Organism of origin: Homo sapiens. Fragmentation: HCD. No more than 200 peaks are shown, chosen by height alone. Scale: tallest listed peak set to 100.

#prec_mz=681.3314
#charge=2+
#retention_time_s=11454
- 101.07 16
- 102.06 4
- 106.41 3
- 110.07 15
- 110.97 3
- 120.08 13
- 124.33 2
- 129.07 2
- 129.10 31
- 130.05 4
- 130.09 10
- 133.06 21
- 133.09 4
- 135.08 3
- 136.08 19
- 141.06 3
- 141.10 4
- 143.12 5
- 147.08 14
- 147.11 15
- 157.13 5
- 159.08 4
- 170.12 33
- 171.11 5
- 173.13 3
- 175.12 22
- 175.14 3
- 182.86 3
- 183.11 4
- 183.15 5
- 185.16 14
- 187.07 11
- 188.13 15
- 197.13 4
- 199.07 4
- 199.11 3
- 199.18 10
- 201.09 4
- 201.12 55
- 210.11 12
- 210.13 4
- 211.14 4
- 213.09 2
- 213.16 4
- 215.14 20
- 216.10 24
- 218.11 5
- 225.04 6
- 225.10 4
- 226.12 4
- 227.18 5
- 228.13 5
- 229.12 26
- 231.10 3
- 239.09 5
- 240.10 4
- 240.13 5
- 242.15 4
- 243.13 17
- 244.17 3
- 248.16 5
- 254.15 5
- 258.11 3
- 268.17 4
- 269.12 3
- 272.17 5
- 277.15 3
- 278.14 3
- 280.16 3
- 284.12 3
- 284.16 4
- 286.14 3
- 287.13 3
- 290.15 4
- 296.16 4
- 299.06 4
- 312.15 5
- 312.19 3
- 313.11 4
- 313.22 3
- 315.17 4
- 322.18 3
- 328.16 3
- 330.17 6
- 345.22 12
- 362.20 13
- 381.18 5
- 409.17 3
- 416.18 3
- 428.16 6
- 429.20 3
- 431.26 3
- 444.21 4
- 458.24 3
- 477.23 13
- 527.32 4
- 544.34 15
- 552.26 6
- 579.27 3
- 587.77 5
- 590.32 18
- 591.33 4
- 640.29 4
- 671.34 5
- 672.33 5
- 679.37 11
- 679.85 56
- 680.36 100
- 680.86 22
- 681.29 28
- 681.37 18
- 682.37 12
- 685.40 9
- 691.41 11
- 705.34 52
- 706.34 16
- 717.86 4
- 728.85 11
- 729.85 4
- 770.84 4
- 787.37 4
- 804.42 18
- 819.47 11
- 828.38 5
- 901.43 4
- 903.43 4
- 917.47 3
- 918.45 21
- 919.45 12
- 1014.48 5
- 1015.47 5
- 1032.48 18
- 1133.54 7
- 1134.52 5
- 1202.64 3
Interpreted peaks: a2 (201.12), y6 (705.34), y1-H2O (129.10), b2 (229.12), y8 (918.45), y7 (804.42), y5 (590.32), y9 (1032.48), y6 iso1 (706.34), y1 (147.11), y4 (477.23), y3 (362.20), y1-NH3 (130.09), y10 (1133.54), b3 (330.17), b3-H2O (312.15), y2 (248.16), prec-H2O²⁺ (672.33), y9-H2O (1014.48), y9-NH3 (1015.47), y5 iso1 (591.33), b4 (444.21), y8-NH3 (901.43), b6-NH3 (640.29), int(NNV) (328.16)
Rank 1: N(deam)LTNNVDLDNTK
Est. probability: 0.99
Other candidates: none in contention
Mods: deamidation on N1 | Matched intensity: 28% | Protein match: CDK-activating kinase assembly factor MAT1 (MNAT1, P51948) | Precursor neutral mass: 1360.648 Da